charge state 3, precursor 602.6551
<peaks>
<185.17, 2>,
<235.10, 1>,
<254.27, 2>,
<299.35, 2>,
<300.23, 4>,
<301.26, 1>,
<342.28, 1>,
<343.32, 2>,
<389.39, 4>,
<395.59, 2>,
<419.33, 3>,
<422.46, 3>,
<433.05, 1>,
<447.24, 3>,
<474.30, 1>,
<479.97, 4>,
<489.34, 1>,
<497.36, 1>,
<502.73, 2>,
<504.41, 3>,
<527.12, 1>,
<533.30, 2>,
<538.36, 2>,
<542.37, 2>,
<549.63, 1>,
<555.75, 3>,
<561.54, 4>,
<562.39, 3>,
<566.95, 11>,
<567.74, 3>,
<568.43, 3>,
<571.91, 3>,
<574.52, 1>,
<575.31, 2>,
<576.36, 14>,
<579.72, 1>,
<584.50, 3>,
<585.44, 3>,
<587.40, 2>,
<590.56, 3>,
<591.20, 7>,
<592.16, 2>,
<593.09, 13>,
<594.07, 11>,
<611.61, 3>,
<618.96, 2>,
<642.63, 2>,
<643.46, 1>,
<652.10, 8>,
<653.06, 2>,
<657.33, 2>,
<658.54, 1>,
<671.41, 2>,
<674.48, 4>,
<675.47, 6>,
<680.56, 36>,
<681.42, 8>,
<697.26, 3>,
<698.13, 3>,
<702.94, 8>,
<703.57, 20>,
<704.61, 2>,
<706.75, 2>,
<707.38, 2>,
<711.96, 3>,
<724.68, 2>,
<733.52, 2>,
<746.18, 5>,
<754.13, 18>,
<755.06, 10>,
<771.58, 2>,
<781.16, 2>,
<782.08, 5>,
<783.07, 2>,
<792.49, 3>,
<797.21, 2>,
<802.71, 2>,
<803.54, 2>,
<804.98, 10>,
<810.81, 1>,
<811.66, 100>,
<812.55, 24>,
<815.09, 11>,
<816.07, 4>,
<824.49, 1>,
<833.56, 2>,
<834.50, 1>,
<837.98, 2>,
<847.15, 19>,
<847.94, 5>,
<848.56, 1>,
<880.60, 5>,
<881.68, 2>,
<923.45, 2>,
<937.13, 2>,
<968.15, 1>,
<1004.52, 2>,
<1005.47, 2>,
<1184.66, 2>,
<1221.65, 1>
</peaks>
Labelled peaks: 185.17 [b2], 300.23 [b3], 447.24 [b4], 504.41 [b5], 538.36 [y9^2], 566.95 [y10^2], 652.10 [y12^2], 674.48 [b7], 680.56 [y13^2], 733.52 [y6], 754.13 [y14^2], 811.66 [y15^2], 847.15 [y16^2]
Sequence: LADFGVAGQLTNTTNKR - high
Chemical formula: C77H128N24O26 | Bond coverage: 8 of 16 | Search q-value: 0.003

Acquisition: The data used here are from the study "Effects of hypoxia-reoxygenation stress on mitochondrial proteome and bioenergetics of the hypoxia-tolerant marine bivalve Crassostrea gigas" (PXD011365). The biological source of the sample is Magallana gigas. The sample: material: gill mitochondria; extract: phosphoprotein-enriched mitochondrial proteins. Digestion of the proteins employed trypsin. The fragment scans are low resolution (about ±0.5 m/z).